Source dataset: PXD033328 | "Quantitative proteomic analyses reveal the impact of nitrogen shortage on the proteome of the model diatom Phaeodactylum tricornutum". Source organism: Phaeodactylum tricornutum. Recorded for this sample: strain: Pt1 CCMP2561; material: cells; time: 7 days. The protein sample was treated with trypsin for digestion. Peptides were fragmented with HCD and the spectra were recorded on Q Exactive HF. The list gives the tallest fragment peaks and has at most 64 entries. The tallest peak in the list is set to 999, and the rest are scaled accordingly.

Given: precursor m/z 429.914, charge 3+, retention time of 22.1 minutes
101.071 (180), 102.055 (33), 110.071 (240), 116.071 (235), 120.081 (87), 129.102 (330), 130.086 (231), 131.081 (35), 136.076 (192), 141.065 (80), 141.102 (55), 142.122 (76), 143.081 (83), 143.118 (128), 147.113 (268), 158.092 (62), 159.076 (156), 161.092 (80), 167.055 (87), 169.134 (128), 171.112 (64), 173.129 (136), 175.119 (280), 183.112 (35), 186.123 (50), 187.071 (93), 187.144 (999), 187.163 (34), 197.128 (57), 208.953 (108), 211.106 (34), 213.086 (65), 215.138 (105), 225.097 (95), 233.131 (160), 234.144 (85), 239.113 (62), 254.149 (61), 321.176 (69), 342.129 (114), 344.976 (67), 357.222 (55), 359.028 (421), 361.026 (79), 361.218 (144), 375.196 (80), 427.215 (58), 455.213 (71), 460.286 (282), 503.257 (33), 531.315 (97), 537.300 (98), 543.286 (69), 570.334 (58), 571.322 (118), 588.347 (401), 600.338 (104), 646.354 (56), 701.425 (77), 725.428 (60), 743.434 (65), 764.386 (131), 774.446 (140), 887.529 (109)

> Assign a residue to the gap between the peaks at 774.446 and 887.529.
Gap of 113.083 observed, consistent with residue mass 113.084 for leucine or isoleucine (L/I).

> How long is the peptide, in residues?
The peptide has 12 residues.

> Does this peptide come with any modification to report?
No, none to report.

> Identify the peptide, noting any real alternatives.
  TLGEISRPISSK (99%)

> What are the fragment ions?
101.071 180 ?
102.055 33 immonium E
110.071 240 ?
116.071 235 ?
120.081 87 ?
129.102 330 y1-18
130.086 231 y1-17
131.081 35 ?
136.076 192 ?
141.065 80 ?
141.102 55 ?
142.122 76 ?
143.081 83 ?
143.118 128 ?
147.113 268 y1
158.092 62 ?
159.076 156 ?
161.092 80 y3^2
167.055 87 ?
169.134 128 ?
171.112 64 ?
173.129 136 ?
175.119 280 ?
183.112 35 ?
186.123 50 ?
187.071 93 ?
187.144 999 a2
187.163 34 ?
197.128 57 b2-18
208.953 108 ?
211.106 34 ?
213.086 65 ?
215.138 105 b2
225.097 95 ?
233.131 160 ?
234.144 85 y2
239.113 62 ?
254.149 61 b3-18
321.176 69 y3
342.129 114 ?
344.976 67 ?
357.222 55 internal ISR
359.028 421 ?
361.026 79 ?
361.218 144 ?
375.196 80 ?
427.215 58 ?
455.213 71 ?
460.286 282 ?
503.257 33 ?
531.315 97 y5
537.300 98 y10^2
543.286 69 ?
570.334 58 ?
571.322 118 ?
588.347 401 ?
600.338 104 ?
646.354 56 ?
701.425 77 ?
725.428 60 ?
743.434 65 ?
764.386 131 ?
774.446 140 y7
887.529 109 y8